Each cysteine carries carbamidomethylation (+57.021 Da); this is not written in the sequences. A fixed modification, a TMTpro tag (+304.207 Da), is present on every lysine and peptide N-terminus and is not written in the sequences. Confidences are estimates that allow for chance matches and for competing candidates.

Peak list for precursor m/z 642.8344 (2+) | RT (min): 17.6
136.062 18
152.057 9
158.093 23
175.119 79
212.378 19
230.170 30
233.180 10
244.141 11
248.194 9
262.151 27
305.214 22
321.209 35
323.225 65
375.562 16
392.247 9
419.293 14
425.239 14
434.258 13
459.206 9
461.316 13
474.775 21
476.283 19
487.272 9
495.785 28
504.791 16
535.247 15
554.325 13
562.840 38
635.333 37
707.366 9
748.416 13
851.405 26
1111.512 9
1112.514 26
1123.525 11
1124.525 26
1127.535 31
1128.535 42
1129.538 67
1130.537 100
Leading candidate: ESNICTTR (secure, 98%)
Modified residues: only the fixed ones
Formula: C45[13C]7H90N14[15N]2O19S
Calculated monoisotopic mass: 1283.6464 Da
Intensity explained: 21%
Observed mass: 1283.654 Da
Order not shown by the fragments: S2-N3, C5-T7
Marked peaks: 158.093 is y1-NH3; 175.119 is y1; 305.214 is intact tag; 434.258 is b1; 635.333 is b3; 748.416 is b4; 851.405 is y7

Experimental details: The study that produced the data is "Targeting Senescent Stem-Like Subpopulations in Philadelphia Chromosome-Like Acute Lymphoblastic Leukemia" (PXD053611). Species: Mus musculus. The study looks for mechanisms of therapeutic escape in CRLF2-rearranged Ph-like acute lymphoblastic leukemia patient-derived xenografts treated in vivo with the JAK inhibitor ruxolitinib. Leukemia cells harvested at five treatment timepoints from two xenograft models were combined in one TMT16 phosphoproteomics pool. The pool was fractionated, and each run is one fraction. The sample: run type: fraction series; material: leukemia cells from xenograft; health: CRLF2-rearranged Ph-like B-cell acute lymphoblastic leukemia; treatment: ruxolitinib in vivo; extract: TiO2 phosphopeptide enrichment; mixed channels: ruxolitinib 0, 3, 7, 28, 56 days in two xenograft models; fraction: 19. The proteins had been digested by trypsin. Mass spectrometer: Q Exactive HF. Fragmentation method: HCD.